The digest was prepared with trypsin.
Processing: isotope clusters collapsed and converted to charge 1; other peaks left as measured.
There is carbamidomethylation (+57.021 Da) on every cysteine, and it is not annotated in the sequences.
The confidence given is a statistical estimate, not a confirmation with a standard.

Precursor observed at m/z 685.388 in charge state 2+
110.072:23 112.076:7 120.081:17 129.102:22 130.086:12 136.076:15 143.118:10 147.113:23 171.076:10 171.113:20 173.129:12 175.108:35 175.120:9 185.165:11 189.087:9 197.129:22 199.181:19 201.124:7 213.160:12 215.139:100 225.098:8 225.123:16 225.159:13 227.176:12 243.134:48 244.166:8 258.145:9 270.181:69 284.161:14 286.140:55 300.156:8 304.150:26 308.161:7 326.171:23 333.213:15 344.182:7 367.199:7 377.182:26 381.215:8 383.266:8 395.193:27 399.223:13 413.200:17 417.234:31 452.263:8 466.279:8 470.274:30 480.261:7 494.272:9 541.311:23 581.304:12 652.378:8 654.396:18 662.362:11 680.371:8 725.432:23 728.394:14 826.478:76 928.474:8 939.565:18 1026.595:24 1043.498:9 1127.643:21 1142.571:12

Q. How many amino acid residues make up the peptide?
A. Its length is 13 residues.

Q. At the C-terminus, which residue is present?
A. K (lysine).

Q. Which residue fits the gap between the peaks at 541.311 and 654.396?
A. Taking the difference yields 113.085, in agreement with leucine or isoleucine (L/I), residue mass 113.084.

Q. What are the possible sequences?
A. ELTSITALAHSVK 0.99

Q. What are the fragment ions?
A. 110.072 immonium H | 129.102 y1-H2O | 130.086 y1-NH3 | 147.113 y1 | 171.076 TS-H2O internal | 173.129 SI-CO internal | 189.087 TS internal | 201.124 SI internal | 215.139 a2 | 225.098 HS internal | 225.123 b2-H2O | 243.134 b2 | 326.171 b3-H2O | 333.213 y3 | 344.182 b3 | 413.200 b4-H2O | 452.263 y4-H2O | 470.274 y4 | 541.311 y5 | 654.396 y6 | 725.432 y7 | 826.478 y8 | 939.565 y9 | 1026.595 y10 | 1127.643 y11